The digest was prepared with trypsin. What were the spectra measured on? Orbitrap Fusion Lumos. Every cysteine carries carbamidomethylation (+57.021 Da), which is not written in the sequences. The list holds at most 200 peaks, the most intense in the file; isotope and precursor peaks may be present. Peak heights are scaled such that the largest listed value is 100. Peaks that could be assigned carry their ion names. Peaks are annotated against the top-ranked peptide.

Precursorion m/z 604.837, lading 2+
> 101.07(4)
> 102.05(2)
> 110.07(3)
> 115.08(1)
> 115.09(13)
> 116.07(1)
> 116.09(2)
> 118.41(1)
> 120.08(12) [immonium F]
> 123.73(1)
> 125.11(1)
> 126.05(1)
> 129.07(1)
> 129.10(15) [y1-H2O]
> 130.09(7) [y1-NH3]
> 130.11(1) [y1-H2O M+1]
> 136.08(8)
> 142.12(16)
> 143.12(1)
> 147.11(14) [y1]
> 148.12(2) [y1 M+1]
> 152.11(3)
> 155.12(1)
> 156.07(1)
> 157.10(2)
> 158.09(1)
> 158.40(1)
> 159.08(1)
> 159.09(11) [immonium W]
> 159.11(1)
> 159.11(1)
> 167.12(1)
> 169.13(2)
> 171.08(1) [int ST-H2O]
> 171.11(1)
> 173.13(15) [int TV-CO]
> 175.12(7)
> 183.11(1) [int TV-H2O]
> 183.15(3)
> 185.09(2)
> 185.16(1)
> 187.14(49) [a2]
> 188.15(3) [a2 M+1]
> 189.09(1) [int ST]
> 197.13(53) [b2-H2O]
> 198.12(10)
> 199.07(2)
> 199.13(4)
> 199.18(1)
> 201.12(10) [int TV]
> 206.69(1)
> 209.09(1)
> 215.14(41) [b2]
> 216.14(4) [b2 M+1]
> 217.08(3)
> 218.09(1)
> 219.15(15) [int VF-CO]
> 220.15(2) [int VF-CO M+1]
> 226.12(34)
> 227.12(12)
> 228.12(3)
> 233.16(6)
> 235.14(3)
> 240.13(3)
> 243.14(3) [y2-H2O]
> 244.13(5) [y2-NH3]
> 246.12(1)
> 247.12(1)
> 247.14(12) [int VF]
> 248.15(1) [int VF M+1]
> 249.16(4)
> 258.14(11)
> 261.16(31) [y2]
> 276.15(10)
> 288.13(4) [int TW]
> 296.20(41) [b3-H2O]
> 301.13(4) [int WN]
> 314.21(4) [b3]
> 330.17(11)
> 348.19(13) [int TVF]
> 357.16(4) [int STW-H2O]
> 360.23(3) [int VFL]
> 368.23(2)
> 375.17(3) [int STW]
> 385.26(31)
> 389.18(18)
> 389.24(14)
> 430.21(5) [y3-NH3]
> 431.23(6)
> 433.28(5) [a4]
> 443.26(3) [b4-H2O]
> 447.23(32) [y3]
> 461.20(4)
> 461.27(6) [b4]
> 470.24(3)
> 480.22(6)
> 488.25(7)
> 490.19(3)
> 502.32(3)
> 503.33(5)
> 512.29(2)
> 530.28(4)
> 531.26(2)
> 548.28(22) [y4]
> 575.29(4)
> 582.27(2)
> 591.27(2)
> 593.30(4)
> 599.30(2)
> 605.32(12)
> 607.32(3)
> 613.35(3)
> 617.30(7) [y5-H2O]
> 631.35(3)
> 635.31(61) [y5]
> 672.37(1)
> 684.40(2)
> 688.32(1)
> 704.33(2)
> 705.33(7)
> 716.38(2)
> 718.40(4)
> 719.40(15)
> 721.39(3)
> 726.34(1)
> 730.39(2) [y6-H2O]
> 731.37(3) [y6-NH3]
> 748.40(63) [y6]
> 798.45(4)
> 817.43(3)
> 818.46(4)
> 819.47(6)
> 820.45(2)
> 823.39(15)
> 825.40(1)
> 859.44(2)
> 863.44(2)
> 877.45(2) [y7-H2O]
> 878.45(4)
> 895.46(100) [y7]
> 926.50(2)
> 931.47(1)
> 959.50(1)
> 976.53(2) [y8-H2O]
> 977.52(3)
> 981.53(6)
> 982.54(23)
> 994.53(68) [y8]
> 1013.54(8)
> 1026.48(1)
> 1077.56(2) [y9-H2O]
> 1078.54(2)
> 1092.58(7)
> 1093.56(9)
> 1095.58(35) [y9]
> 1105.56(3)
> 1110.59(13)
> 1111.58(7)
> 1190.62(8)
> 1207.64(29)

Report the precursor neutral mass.
M = (m/z − 1.00728) × 2 = 1207.659 Da.

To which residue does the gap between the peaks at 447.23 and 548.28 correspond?
Gap of 101.05 observed, consistent with residue mass 101.05 for threonine (T).

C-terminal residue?
It is lysine (K).

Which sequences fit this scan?
ITVFLSTWNK [secure]

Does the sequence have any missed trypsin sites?
Missed cleavages: none.